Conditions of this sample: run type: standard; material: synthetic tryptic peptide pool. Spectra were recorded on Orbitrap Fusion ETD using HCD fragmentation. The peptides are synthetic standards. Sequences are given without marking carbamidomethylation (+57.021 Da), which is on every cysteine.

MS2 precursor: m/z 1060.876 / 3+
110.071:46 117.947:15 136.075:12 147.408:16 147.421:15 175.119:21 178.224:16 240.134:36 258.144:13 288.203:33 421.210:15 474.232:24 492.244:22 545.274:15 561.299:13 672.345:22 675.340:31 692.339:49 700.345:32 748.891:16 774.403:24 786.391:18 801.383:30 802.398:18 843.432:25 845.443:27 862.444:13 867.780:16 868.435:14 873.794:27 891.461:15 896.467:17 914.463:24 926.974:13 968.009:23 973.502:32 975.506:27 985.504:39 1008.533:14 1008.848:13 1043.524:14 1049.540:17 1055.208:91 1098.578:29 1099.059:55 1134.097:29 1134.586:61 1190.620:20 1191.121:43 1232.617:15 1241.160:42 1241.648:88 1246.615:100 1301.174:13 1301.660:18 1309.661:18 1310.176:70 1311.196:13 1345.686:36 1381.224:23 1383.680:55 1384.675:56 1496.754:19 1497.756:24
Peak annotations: 110.07 is immonium H | 136.08 is immonium Y | 175.12 is y1+ | 240.13 is b3-H2O+ | 258.14 is b3+ | 288.20 is y2+ | 421.21 is b4+ | 474.23 is b5-H2O+ | 492.24 is b5+ | 545.27 is b6-H2O+ | 561.30 is y5+ | 672.35 is a7+ | 675.34 is y6+ | 692.34 is y12++ | 700.35 is b7+ | 748.89 is y13++ | 774.40 is y7+ | 786.39 is b16++ | 801.38 is b8+ | 802.40 is b8+ iso1 | 845.44 is y8+ | 862.44 is y15++ | 896.47 is b9-H2O+ | 914.46 is b9+ | 968.01 is b19++ | 973.50 is y9+ | 985.50 is b10+ | 1043.52 is y10-NH3+ | 1055.21 is prec-NH3+++ | 1190.62 is y22++ | 1191.12 is y22++ iso1 | 1232.62 is y23-NH3++ | 1241.16 is y23++ | 1241.65 is y23++ iso1 | 1246.62 is y11+ | 1301.17 is y24-NH3++ | 1301.66 is b25-H2O++ | 1309.66 is y24++ | 1345.69 is b26-NH3++ | 1383.68 is y12+ | 1384.68 is y12+ iso1 | 1496.75 is y13+ | 1497.76 is y13+ iso1
Ranking:
1. ASVYAAHTLAGTSVQNILHWSQAVNSGELR (confidence 99%)
Modified residues: none
Formula: C139H218N42O44
Explained intensity: 72%
Cleavages seen: 20 of 29
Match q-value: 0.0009
Residues the ladder does not order: A1-V3, G11-Q15, W20-S21, S26-E28